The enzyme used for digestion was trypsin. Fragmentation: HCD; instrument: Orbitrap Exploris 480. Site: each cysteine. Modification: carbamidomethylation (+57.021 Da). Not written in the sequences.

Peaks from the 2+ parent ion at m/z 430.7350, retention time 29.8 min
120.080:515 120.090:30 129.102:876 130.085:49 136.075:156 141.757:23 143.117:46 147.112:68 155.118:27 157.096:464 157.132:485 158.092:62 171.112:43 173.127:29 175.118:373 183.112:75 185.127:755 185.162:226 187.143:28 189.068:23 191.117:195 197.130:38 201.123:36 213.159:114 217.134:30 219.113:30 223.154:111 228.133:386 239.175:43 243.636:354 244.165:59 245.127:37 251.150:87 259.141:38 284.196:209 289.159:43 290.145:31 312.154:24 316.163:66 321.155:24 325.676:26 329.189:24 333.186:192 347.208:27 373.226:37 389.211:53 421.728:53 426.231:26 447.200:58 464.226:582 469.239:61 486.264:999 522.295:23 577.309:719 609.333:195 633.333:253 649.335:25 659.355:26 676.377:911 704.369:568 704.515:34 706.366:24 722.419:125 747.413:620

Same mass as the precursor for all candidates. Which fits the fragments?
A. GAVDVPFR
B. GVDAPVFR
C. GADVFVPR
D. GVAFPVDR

Choice D (GVAFPVDR).

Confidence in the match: high
Identified fragments: immonium F (120.080) | a2+ (129.102) | VA-CO internal (143.117) | b2+ (157.096) | y1-NH3+ (158.092) | VA internal (171.112) | y1+ (175.118) | AF-CO internal (191.117) | FP-CO internal (217.134) | AF internal (219.113) | b3+ (228.133) | y4++ (243.636) | FP internal (245.127) | y2+ (290.145) | PVD internal (312.154) | AFP internal (316.163) | y3+ (389.211) | precursor-H2O++ (421.728) | y4-NH3+ (469.239) | y4+ (486.264) | y5+ (633.333) | y6+ (704.369)